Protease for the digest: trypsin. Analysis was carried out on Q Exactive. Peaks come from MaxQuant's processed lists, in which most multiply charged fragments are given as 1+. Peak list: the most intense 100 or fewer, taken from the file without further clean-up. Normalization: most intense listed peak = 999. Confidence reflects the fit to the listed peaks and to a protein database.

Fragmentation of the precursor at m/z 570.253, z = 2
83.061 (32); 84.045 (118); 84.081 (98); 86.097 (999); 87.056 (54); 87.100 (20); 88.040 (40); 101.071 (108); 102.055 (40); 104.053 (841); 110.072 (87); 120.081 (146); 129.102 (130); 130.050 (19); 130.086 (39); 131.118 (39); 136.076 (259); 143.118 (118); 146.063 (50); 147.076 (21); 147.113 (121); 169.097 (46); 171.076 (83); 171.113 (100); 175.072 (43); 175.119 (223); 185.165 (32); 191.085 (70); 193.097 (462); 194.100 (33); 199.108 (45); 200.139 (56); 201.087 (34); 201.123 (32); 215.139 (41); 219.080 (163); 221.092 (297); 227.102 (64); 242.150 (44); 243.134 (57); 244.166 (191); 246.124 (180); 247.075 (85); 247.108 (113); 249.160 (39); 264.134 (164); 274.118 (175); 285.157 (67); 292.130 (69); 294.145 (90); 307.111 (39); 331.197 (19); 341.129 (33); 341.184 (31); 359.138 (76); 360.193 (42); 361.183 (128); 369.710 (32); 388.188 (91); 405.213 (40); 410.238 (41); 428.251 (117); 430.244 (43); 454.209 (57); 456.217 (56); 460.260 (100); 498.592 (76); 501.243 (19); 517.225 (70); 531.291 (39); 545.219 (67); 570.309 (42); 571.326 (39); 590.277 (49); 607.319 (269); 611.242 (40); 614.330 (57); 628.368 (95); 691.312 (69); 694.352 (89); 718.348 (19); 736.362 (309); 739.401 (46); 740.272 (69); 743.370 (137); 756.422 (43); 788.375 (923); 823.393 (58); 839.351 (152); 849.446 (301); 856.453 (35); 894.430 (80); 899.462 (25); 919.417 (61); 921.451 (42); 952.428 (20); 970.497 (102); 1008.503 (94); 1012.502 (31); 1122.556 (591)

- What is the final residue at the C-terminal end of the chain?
  K (lysine).

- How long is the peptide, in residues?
  9 amino acid residues.

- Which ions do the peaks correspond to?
  84.08: immonium K-NH3
104.05: immonium M
129.10: y1-H2O
130.09: y1-NH3
136.08: immonium Y
147.11: y1
193.10: a2
194.10: a2 13C
221.09: b2
244.17: y2
341.13: internal PTC[Carbamidomethyl]-H2O
359.14: internal PTC[Carbamidomethyl]
430.24: y3
545.22: internal PTC[Carbamidomethyl]W
590.28: y4
788.38: y6
919.42: y7

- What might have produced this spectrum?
  GYMPTC[Carbamidomethyl]WPK
Confidence in the match: 99%

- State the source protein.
  CUB domain-containing protein (NEMVEDRAFT_v1g232647, A7S3L6), residues 89 to 97.

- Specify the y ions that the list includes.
  y1, y2, y3, y4, y6 and y7.

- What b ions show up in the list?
  b2.

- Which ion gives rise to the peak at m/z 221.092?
  The ion b2 accounts for m/z 221.092: the first 2 residues (GY), charge 1+.